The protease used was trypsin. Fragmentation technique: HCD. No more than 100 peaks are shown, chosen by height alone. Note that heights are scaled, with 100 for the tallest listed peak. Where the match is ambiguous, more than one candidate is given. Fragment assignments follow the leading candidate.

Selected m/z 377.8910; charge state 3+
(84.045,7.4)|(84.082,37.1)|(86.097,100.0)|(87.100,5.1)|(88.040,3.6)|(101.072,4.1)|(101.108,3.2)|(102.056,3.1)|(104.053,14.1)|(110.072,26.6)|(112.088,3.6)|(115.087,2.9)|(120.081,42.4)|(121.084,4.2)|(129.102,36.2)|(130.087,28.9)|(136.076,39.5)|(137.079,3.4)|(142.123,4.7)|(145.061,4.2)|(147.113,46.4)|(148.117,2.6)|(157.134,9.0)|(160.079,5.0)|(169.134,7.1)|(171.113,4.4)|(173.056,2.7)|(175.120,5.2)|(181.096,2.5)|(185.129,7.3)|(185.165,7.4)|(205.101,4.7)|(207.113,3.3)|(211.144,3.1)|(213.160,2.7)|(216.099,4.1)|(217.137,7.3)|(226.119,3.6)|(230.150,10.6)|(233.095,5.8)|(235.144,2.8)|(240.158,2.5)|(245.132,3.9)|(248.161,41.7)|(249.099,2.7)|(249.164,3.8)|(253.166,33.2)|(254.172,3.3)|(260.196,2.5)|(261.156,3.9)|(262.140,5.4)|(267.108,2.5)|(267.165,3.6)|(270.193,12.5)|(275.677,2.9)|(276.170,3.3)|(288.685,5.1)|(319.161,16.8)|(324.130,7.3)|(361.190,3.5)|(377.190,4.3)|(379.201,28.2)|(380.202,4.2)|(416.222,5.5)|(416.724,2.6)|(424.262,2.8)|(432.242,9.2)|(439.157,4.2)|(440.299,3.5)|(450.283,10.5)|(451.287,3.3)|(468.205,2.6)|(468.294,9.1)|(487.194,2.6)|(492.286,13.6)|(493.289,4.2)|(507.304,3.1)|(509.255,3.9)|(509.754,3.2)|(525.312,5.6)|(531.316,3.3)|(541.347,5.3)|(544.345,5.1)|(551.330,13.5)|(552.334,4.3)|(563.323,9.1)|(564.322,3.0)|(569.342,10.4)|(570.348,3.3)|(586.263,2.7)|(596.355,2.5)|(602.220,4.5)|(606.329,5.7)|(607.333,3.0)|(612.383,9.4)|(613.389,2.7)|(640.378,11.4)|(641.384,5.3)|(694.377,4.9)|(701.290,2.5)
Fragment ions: 147.113 [y(1) +K], 248.161 [y(2) +T], 492.286 [y(4) +LM], 563.323 [y(5) +A], 270.193 [b(2) +LR], 468.294 [b(4) +PT], 569.342 [b(5) +T], 640.378 [b(6) +A], 129.102 [y(1)-18], 130.087 [y(1)-17], 230.150 [y(2)-18], 361.190 [y(3)-18], 181.096 [y(3)-18(2+)], 253.166 [b(2)-17], 175.120 [b(3)-18(2+)], 450.283 [b(4)-18], 551.330 [b(5)-18], 276.170 [b(5)-18(2+)], 440.299 [a(4)], 541.347 [a(5)], 612.383 [a(6)], 157.134 [internal-AL-28], 185.129 [internal-AL], 205.101 [internal-MT-28], 217.137 [internal-LM-28], 233.095 [internal-MT], 245.132 [internal-LM], 84.082 [K-17 immonium], 86.097 [L/I immonium], 101.108 [K immonium], 104.053 [M immonium], 112.088 [R-17 immonium], 87.100 [L/I immonium M+1], 148.117 [y(1) M+1], 249.164 [y(2) M+1], 254.172 [b(2)-17 M+1], 451.287 [b(4)-18 M+1], 493.289 [y(4) M+1], 552.334 [b(5)-18 M+1], 564.322 [y(5) M+1], 570.348 [b(5) M+1], 613.389 [a(6) M+1], 641.384 [b(6) M+1]
Top candidate: LRPTTALMTK
Confidence in the match: 0.99
Lower-ranked matches: -
Calculated monoisotopic mass: 1130.6482 Da; Bond coverage: 6 of 9; Residues whose order the peaks leave open: L1-R2, P3-T4, L7-M8